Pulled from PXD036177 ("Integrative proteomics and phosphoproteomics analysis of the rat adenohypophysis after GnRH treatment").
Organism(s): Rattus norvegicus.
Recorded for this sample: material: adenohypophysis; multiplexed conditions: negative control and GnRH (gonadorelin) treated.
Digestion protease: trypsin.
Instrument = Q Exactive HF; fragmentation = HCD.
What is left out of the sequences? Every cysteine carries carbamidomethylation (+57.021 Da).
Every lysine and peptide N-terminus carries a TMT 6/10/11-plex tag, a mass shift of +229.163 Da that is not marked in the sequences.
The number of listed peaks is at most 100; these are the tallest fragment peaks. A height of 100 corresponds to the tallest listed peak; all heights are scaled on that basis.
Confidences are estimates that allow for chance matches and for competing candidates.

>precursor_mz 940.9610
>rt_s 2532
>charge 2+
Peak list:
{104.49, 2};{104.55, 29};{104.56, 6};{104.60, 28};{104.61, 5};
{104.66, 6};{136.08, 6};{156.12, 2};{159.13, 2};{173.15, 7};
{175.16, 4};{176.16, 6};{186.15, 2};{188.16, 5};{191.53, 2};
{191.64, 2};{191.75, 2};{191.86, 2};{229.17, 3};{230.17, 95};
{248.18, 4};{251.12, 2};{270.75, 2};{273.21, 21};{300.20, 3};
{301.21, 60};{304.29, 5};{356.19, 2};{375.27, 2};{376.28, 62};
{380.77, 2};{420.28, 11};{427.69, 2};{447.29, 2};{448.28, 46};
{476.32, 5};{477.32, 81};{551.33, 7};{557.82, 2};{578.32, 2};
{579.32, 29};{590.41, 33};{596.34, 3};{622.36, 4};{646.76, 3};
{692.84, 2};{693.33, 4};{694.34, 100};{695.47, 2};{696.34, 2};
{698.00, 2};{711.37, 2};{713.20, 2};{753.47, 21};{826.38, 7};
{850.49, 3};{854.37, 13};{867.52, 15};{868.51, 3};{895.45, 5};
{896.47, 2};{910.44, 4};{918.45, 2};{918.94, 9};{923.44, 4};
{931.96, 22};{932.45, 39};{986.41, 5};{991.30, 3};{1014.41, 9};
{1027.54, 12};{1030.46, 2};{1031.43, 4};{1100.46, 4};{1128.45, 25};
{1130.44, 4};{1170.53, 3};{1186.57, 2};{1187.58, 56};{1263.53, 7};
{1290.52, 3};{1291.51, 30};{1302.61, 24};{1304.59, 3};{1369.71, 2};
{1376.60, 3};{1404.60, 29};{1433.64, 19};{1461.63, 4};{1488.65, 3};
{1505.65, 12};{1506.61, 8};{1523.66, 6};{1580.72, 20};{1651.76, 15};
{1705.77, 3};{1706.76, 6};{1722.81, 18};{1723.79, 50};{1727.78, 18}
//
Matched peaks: 376.28: y1, 477.32: y2, 590.41: y3, 753.47: y4, 867.52: y5, 1027.54: y6, 1187.58: y7, 1302.61: y8, 1433.64: y9, 1580.72: y10, 301.21: b1, 448.28: b2, 579.32: b3, 694.34: b4, 854.37: b5, 1014.41: b6, 1128.45: b7, 1291.51: b8, 1404.60: b9, 1505.65: b10, 850.49: y5-NH3, 273.21: a1, 420.28: a2, 551.33: a3, 826.38: a5, 986.41: a6, 1376.60: a9, 931.96: precursor-H2O++, 932.45: precursor-NH3++, 136.08: immonium Y, 230.17: intact tag
Hits:
  AFMDCCNYITK (very high, 99%)
Monoisotopic mass: 1879.9036 Da
Precursor mass error: +2.0 ppm
Intensity explained: 71%
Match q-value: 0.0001
Measured neutral mass: 1879.907 Da
Stretches of unproven order: none